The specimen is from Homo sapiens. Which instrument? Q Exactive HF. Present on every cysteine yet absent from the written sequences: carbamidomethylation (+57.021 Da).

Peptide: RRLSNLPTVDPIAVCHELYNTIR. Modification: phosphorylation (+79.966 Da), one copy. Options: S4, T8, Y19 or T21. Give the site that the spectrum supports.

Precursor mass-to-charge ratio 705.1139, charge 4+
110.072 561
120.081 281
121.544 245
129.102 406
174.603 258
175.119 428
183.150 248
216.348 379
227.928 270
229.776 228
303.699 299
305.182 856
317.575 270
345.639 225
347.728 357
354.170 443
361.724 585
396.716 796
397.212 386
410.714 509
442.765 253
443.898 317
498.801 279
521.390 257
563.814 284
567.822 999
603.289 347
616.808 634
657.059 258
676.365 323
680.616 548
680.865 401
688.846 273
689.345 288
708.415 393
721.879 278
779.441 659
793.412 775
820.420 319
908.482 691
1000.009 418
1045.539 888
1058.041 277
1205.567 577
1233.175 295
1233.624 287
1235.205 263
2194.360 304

It sits on S4: RRLS[Phospho]NLPTVDPIAVCHELYNTIR. The observation of b5^2 at 354.170, b6^2 at 410.714 and b6 at 820.420 is consistent with S4 and inconsistent with T8. The ion evidence from y13^2 at 793.412, y7 at 908.482 and y8 at 1045.539 matches a modified S4 and not a modification on Y19. Agreement with y13^2 at 793.412, y7 at 908.482 and y8 at 1045.539 is found for S4 but not for T21.

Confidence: very strong, 99%
Labelled peaks:
| m/z | ion |
|---|---|
| 175.119 | y1 |
| 779.441 | y6 |
| 908.482 | y7 |
| 1045.539 | y8 |
| 1205.567 | y9 |
| 603.289 | y9^2 |
| 793.412 | y13^2 |
| 354.170 | b5^2 |
| 820.420 | b6 |
| 410.714 | b6^2 |
| 616.808 | b10^2 |
| 443.898 | b11^3 |
| 721.879 | b12^2 |
| 305.182 | b5-H3PO4^2 |
| 361.724 | b6-H3PO4^2 |
| 567.822 | b10-H3PO4^2 |
| 708.415 | b13-H3PO4^2 |
| 680.616 | p-H3PO4^4 |
| 397.212 | int(DPIA) |
| 110.072 | H immonium |
| 680.865 | p-H3PO4^4 isotope |